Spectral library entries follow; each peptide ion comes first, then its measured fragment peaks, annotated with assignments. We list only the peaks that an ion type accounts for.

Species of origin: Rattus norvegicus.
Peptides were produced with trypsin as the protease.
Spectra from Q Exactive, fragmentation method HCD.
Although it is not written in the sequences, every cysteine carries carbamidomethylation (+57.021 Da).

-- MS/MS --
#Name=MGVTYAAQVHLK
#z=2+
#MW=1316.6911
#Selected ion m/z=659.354
mass	Rel. Int.	label
147.113	369	y1
157.098	97	GV internal
173.129	129	VT-CO internal
189.070	999	b2
201.123	319	VT internal
237.124	320	TY-CO internal
240.134	230	GVT-H2O internal
258.145	203	GVT internal
260.141	108	a3
260.195	150	y2
265.118	135	TY internal
288.137	463	b3
371.175	97	b4-H2O
389.184	169	b4
397.255	565	y3
496.325	174	y4
507.272	153	y9-NH3²⁺
624.372	129	y5
695.423	418	y6
766.454	988	y7
929.520	658	y8
1030.563	610	y9
Posterior probability: 0.99